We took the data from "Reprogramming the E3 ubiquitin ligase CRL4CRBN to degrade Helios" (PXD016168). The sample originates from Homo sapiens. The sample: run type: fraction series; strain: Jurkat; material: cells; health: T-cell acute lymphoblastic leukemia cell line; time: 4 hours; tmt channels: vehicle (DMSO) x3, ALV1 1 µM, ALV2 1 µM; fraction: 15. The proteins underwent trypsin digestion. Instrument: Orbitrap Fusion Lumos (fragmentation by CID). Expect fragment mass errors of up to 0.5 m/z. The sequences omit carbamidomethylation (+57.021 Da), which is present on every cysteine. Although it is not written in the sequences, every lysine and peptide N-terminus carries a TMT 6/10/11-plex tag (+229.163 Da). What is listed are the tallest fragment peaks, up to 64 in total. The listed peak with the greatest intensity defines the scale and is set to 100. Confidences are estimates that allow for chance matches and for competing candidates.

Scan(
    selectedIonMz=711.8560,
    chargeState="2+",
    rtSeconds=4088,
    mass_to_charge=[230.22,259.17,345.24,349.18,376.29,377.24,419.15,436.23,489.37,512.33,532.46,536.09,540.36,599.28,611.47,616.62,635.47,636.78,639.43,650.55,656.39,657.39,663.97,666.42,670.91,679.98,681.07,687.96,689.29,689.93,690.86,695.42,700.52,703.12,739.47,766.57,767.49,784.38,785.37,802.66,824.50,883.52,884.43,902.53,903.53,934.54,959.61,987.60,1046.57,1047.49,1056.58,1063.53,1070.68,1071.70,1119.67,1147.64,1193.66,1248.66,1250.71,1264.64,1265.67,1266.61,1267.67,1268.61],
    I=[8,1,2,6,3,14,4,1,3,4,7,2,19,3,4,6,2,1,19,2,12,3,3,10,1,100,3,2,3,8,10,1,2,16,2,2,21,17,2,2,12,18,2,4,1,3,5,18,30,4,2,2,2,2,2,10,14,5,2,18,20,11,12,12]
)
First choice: FYVQGYCTR (confident, 99%)
Formula: C62[13C]4H96N15[15N]O17S
Calculated monoisotopic mass: 1421.6965 Da
Precursor error: +0.7 ppm
Intensity explained: 47%
Cleavages seen: 8 of 8
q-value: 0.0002
Fragment matches: y8+ 1046.57, b4+ 767.49, b3+ 639.43, b2+ 540.36, y7+ 883.52, b6+ 987.60, y6+ 784.38, p-H2O++ 703.12, b1+ 377.24, b5+ 824.50, y5+ 656.39, b7+ 1147.64, a1+ 349.18, b8+ 1248.66, a6+ 959.61, y8+ 13C 1047.49, a3+ 611.47, y3-NH3+ 419.15, a2+ 512.33, y5+ 13C 657.39, y4+ 599.28, a4+ 739.47, a7+ 1119.67, y7+ 13C 884.43, y6+ 13C 785.37, y3+ 436.23